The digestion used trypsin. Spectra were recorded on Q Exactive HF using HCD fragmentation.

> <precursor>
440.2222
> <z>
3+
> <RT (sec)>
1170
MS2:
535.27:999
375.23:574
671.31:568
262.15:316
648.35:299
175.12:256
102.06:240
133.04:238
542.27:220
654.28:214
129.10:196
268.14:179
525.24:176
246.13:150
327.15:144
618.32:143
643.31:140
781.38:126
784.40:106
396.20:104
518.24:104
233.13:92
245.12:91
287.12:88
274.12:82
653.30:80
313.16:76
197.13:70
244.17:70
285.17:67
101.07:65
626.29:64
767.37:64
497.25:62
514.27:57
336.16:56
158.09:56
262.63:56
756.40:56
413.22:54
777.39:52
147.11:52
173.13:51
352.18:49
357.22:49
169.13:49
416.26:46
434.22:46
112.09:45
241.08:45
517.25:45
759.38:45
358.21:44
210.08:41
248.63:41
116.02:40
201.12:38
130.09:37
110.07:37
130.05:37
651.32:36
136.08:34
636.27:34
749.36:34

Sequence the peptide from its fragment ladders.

Precursor m/z 440.2222, charge 3+, neutral mass 1317.645 Da.

Take water plus a proton (19.018) as the start and read the y series from the C-terminus:
y1 175.12: +156.10 = R
y2 262.15: +87.03 = S
y3 375.23: +113.08 = L/I
y4 535.27: +160.04 = C(+57.02)
y5 648.35: +113.08 = L/I
y6 777.39: +129.04 = E
From the final y ion to the whole peptide (MH+): 541.26 = a gap, not read here

b ions read from the N-terminal end; the starting point is a proton (1.007):
b2 285.17: +284.16 = a gap that could be Q + R
b3 413.22: +128.05 = Q
b4 542.27: +129.05 = E
b5 671.31: +129.04 = E
b6 784.40: +113.09 = L/I

Putting the steps together: [284.16 Da]QEELC[Carbamidomethyl]LSR. This is not a full sequence. Any L could be I.

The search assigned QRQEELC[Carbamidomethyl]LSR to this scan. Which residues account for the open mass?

The gap of 284.16 is QR, calculated 284.160.
The whole peptide comes to 1317.646 Da, against 1317.645 measured.

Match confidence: almost certain
Annotated peaks: 101.07 a1 | 102.06 imm(E) | 112.09 imm(R-NH3) | 133.04 imm(C(cam)) | 158.09 y1-NH3 | 173.13 int(LS-CO) | 175.12 y1 | 201.12 int(LS) | 245.12 y2-NH3 | 246.13 int(LC[Carbamidomethyl]-CO) | 262.15 y2 | 262.63 b4-H2O++ | 268.14 y4++ | 274.12 int(LC[Carbamidomethyl]) | 285.17 b2 | 327.15 b5-H2O++ | 336.16 b5++ | 357.22 y3-H2O | 358.21 y3-NH3 | 375.23 y3 | 396.20 b3-NH3 | 413.22 b3 | 434.22 parent-H2O+++ | 514.27 a4 | 517.25 y4-H2O | 518.24 y4-NH3 | 525.24 b4-NH3 | 535.27 y4 | 542.27 b4 | 643.31 a5 | 648.35 y5 | 653.30 b5-H2O | 654.28 b5-NH3 | 671.31 b5 | 756.40 a6 | 759.38 y6-H2O | 767.37 b6-NH3 | 777.39 y6 | 784.40 b6